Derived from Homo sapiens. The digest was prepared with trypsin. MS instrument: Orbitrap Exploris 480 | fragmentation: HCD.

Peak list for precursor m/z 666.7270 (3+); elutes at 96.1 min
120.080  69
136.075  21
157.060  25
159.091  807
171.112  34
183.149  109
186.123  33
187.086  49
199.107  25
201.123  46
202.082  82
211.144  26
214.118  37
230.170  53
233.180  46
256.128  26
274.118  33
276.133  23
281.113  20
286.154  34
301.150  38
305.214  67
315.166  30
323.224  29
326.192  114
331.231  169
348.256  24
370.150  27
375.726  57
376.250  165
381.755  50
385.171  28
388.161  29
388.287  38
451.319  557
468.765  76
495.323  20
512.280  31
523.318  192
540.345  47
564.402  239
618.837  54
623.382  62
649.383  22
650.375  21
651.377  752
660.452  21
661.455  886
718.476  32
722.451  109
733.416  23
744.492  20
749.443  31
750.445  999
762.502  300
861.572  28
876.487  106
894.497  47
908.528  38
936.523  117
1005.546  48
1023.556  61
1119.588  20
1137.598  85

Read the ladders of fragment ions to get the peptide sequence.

Charge 3+ and m/z 666.7270 put the neutral mass of the precursor at 1997.159 Da.

In the y series, reading runs from the C-terminus and begins at water plus a proton (19.018):
y1 451.319: +432.301 = K(+304.21)
y2 564.402: +113.083 = L/I
y3 661.455: +97.053 = P
y4 762.502: +101.047 = T
y5 861.572: +99.070 = V
Last y ion to MH+: 1136.59 = an unassigned stretch

Here is the b series, read from the N-terminus and starting from a proton (1.007):
b1 376.250: +375.243 = A with the terminal +304.21
b2 523.318: +147.068 = F
b3 651.377: +128.059 = Q
b4 750.445: +99.068 = V
b5 936.523: +186.078 = W
b6 1023.556: +87.033 = S
b7 1137.598: +114.042 = N

The spectrum matches [+304.2071]-AFQVWSNVTPLK[+304.2071], whose calculated mass is 1997.160 Da. The mass differences alone cannot distinguish L from I.

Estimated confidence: 99%
Fragment assignments: 120.080 is imm(F), 159.091 is imm(W), 171.112 is internal TP-28, 183.149 is internal PL-28, 186.123 is internal NV-28, 199.107 is internal TP, 201.123 is internal VT, 202.082 is internal SN, 211.144 is internal PL, 214.118 is internal NV, 274.118 is internal WS, 276.133 is internal FQ, 286.154 is internal VW, 301.150 is internal SNV, 305.214 is cleaved tag, 315.166 is internal NVT, 331.231 is y3^2, 348.256 is a1, 370.150 is internal WSN-18, 376.250 is b1, 381.755 is y4^2, 388.161 is internal WSN, 451.319 is y1, 495.323 is a2, 523.318 is b2, 564.402 is y2, 623.382 is a3, 651.377 is b3, 661.455 is y3, 722.451 is a4, 733.416 is b4-17, 744.492 is y4-18, 750.445 is b4, 762.502 is y4, 861.572 is y5, 908.528 is a5, 936.523 is b5, 1005.546 is b6-18, 1023.556 is b6, 1119.588 is b7-18, 1137.598 is b7